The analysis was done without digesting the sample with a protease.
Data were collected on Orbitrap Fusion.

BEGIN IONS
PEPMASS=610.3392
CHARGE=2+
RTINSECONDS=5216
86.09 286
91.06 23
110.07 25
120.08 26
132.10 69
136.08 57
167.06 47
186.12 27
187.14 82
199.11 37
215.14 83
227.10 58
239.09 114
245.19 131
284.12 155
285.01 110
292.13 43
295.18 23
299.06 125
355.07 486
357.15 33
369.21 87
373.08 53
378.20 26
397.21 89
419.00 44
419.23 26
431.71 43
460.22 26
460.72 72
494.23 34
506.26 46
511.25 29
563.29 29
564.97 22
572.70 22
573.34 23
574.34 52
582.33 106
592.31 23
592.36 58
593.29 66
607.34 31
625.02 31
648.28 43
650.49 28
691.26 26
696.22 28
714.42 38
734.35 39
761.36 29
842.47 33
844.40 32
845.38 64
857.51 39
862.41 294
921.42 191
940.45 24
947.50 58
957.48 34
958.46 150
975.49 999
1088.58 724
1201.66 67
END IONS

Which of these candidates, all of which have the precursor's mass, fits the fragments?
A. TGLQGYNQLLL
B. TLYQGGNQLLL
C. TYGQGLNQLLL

Candidate B: TLYQGGNQLLL.

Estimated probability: 0.99
Peak annotations: 86.09 L/I immonium, 132.10 y1, 136.08 Y immonium, 187.14 a2, 215.14 b2, 245.19 y2, 292.13 internal YQ, 357.15 internal QGGN, 378.20 b3, 506.26 b4, 563.29 b5, 714.42 y7, 734.35 b7, 842.47 y8, 844.40 b8-H2O, 845.38 b8-NH3, 862.41 b8, 947.50 a9, 957.48 b9-H2O, 958.46 b9-NH3, 975.49 b9, 1088.58 b10